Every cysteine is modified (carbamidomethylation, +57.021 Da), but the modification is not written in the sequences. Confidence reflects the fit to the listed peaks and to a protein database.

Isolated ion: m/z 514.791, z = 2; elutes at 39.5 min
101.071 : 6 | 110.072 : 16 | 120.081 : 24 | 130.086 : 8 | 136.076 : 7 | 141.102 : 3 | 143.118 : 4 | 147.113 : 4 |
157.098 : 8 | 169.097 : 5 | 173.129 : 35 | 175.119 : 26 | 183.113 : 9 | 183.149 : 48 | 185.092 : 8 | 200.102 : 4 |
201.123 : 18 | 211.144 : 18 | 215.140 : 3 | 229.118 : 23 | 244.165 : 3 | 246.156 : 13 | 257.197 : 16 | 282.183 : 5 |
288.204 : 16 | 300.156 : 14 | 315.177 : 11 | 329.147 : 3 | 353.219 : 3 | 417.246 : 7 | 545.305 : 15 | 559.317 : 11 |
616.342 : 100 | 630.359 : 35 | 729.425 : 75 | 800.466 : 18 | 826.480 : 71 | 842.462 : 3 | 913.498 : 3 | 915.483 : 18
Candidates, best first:
* IDAVAAIEAR - confident
Mods: none; Calculated mass: 1027.5662 Da; Explained intensity: 35%; Backbone bonds with an ion: 7 of 9; Measured neutral mass: 1027.567 Da; Stretches of unproven order: A6-E8
Matched peaks: 175.119 y1, 201.123 a2, 229.118 b2, 246.156 y2, 300.156 b3, 559.317 y5, 630.359 y6, 729.425 y7, 800.466 y8, 915.483 y9
Likely interfering peptide: LSPLAQELR/2 at m/z 513.80, with 288.204 y2, 417.246 y3, 545.305 y4, 616.342 y5, 826.480 y7

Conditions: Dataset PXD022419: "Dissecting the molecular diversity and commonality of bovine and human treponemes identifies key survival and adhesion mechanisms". Recorded for this sample: organism: Treponema pedis; material: cell pellet. The digest was prepared with trypsin. Measured on Q Exactive.